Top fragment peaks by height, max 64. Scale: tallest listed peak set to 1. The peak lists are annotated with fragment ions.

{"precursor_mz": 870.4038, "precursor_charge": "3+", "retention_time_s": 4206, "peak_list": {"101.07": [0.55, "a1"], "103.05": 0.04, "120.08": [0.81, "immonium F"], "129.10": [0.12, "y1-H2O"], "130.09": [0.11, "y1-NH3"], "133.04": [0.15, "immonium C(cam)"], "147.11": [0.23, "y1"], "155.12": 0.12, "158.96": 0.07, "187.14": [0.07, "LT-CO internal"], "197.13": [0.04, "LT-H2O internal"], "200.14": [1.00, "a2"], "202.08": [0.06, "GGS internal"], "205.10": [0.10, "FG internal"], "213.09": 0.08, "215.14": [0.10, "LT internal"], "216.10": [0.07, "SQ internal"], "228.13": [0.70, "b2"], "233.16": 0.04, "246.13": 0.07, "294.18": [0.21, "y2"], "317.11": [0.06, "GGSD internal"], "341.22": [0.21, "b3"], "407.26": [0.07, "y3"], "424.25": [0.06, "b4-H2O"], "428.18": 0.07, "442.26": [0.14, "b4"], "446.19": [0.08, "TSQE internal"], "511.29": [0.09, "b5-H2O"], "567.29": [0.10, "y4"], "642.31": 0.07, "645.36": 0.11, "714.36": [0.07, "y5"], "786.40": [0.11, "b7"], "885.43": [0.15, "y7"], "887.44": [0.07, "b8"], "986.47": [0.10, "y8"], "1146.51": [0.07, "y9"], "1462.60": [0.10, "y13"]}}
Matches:
1. [+57.0215]-AVLTSQETLFGGSDC[+57.0215]TGNFC[+57.0215]LFK, moderate, 75%

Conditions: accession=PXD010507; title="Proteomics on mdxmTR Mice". Organism: Mus musculus. Muscle homogenised in ammonium bicarbonate, desalted, RapiGest denaturation, TCEP reduction, iodoacetamide alkylation, overnight trypsin digestion; nano-LC (Ultimate 3000, 120 min) on Q Exactive, DDA top-10, HCD NCE 30. The sample: strain: mdxmTR; material: skeletal muscle. Cleavage enzyme: trypsin. Acquisition instrument: Q Exactive.